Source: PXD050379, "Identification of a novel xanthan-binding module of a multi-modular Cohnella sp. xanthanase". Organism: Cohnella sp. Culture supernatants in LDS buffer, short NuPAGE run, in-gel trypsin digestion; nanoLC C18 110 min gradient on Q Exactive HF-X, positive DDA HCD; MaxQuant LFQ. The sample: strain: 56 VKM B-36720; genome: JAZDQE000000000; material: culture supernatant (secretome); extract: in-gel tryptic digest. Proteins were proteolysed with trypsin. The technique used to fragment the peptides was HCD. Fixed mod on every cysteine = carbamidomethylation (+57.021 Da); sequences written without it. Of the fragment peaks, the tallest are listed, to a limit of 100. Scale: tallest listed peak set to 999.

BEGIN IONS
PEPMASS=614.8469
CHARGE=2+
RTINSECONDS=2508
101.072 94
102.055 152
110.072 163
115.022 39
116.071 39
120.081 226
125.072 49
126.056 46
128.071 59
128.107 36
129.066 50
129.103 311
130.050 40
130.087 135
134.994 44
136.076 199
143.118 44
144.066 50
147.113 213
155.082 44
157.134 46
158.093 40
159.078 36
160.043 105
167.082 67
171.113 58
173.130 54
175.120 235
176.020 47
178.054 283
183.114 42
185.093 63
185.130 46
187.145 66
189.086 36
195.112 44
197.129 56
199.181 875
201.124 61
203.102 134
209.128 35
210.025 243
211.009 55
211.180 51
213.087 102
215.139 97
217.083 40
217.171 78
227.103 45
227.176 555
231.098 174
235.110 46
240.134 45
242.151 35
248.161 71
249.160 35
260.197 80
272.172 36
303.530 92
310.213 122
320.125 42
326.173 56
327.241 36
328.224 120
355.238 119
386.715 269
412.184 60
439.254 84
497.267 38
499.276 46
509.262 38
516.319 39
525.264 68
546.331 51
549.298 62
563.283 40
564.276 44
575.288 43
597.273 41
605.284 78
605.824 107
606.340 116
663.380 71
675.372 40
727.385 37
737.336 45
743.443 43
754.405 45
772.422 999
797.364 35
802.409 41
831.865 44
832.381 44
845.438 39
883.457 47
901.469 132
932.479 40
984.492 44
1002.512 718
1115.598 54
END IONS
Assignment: ILTEPENALTK, almost certain
Formula: C54H93N13O19
Calculated monoisotopic mass: 1227.6711 Da
Mass error: +6.7 ppm
Neutral mass: 1227.679 Da
Residues whose order the peaks leave open: N7-L9
Marked peaks:
147.113 → y(1)+
248.161 → y(2)+
546.331 → y(5)+
675.372 → y(6)+
772.422 → y(7)+
386.715 → y(7)++
901.469 → y(8)+
1002.512 → y(9)+
1115.598 → y(10)+
227.176 → b(2)+
328.224 → b(3)+
129.103 → y(1)-H2O+
130.087 → y(1)-NH3+
754.405 → y(7)-H2O+
883.457 → y(8)-H2O+
549.298 → y(10)-H2O++
310.213 → b(3)-H2O+
439.254 → b(4)-H2O+
199.181 → a(2)+
157.134 → internal-AL-CO
185.130 → internal-AL
187.145 → internal-LT-CO
197.129 → internal-LT-H2O
203.102 → internal-TE-CO
213.087 → internal-TE-H2O
215.139 → internal-LT
227.103 → internal-EP
231.098 → internal-TE
412.184 → internal-PENA
102.055 → imm. E